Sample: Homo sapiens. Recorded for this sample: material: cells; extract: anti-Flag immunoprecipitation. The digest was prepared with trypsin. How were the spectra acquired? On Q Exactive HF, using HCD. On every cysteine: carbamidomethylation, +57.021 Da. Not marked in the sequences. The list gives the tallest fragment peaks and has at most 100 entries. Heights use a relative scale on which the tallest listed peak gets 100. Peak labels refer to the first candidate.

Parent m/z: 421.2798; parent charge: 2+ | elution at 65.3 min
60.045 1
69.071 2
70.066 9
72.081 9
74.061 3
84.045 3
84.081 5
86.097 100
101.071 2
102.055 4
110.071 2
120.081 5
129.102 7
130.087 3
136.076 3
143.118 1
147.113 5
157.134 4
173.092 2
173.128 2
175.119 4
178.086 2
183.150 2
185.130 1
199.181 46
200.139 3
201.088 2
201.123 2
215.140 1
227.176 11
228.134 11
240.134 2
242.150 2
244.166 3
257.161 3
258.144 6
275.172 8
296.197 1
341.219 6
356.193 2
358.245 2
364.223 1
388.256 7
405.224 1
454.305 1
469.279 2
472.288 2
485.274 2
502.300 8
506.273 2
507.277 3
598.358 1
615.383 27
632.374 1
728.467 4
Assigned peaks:
147.113,y1 +K
275.172,y2 +Q
388.256,y3 +L
728.467,y6 +NLI
228.134,b2 +LN
341.219,b3 +L
454.305,b4 +I
129.102,y1-H2O
130.087,y1-NH3
257.161,y2-H2O
258.144,y2-NH3
200.139,a2
199.181,int(LI-CO)
227.176,int(LI)
242.150,int(LQ)
84.045,imm Q-NH3
84.081,imm K-NH3
86.097,imm L/I
101.071,imm Q
Call: LNLILQK
Probability correct: 0.85
Other possibilities: -
Mods: none
Molecular formula: C39H72N10O10
Error: +2.1 ppm